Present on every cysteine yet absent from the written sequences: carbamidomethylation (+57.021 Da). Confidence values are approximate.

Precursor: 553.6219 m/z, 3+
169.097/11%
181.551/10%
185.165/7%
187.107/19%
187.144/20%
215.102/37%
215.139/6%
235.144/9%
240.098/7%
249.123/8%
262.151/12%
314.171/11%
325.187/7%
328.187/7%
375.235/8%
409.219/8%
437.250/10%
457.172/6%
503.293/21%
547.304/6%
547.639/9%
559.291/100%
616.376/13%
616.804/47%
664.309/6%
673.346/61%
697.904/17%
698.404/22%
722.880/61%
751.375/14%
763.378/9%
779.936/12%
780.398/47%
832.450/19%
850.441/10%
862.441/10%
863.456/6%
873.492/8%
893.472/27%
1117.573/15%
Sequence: VDVLDPEELKSESAK (prob. 90%)
Molecular formula: C71H119N17O28
Mass error: +1.7 ppm
Explained intensity: 55%
Bonds covered: 5 of 14
Protein: Protein PBDC1 (Pbdc1, Q9D0B6)
Residues: 84-98
Organism: Mus musculus
Observed mass: 1657.844 Da
Interpreted peaks:
ion	m/z
a2	187.107
b2	215.102
b3	314.171
DVL internal	328.187
y10^2+	559.291
y11^2+	616.804
y12^2+	673.346
y13^2+	722.880
y14^2+	780.398
y10	1117.573

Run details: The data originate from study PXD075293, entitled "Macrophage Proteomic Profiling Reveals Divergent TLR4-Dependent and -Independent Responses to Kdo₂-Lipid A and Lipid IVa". Taxon: Mus musculus. Immortalized mouse bone-marrow-derived macrophages were stimulated with hexa-acylated Kdo2-lipid A or tetra-acylated lipid IVa extracellularly, by transfection, or by Pam3CSK4 priming followed by transfection (non-canonical inflammasome stimulation), and profiled by label-free proteomics. These runs are a pilot comparing acyloxyacyl hydrolase (AOAH) knockout and wild-type macrophages under double stimulation with Kdo2-lipid A. The proteins underwent trypsin digestion. Measured on LTQ Orbitrap Elite (HCD).